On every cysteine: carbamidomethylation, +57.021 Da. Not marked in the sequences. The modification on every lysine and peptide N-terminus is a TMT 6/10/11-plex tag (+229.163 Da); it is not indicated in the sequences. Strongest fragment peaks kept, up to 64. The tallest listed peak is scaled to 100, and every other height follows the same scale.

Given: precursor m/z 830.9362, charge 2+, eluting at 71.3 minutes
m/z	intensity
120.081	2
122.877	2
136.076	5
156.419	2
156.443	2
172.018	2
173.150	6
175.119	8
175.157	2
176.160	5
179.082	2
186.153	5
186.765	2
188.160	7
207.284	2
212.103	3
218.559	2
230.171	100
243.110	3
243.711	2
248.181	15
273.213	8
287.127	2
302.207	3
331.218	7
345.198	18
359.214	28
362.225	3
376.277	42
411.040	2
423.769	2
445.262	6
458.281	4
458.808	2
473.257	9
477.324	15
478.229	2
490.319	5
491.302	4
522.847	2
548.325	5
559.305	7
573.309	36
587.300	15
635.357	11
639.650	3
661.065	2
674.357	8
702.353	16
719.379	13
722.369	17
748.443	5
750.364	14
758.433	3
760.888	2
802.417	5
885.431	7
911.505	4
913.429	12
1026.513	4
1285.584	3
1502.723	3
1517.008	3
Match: DQNYYLSGDK
Confidence in the match: 0.99
PTMs: only the fixed ones
Monoisotopic mass: 1659.8510 Da
Bond coverage: 9 of 9
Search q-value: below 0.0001
Species: Mus musculus
Measured neutral mass: 1659.858 Da
Stretches of unproven order: none
Marked peaks:
tag ion 230.171
y1 376.277
b1 345.198
a4 722.369
b3 587.300
b4 750.364
b5 913.429
y4 635.357
b2 473.257
a3 559.305
a5 885.431
a2 445.262
y5 748.443
imm. Y 136.076
y3 548.325
y6 911.505
b6 1026.513
y2 491.302
b9 1285.584

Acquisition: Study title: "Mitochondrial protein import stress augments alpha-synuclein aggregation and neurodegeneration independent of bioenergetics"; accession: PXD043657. Origin (species): Mus musculus. The sample: material: spinal cord, Triton X-100 insoluble fraction; extract: 0.5% Triton X-100 insoluble fraction. Protein digestion was performed with trypsin. The experiment used Orbitrap Fusion Lumos as its mass spectrometer.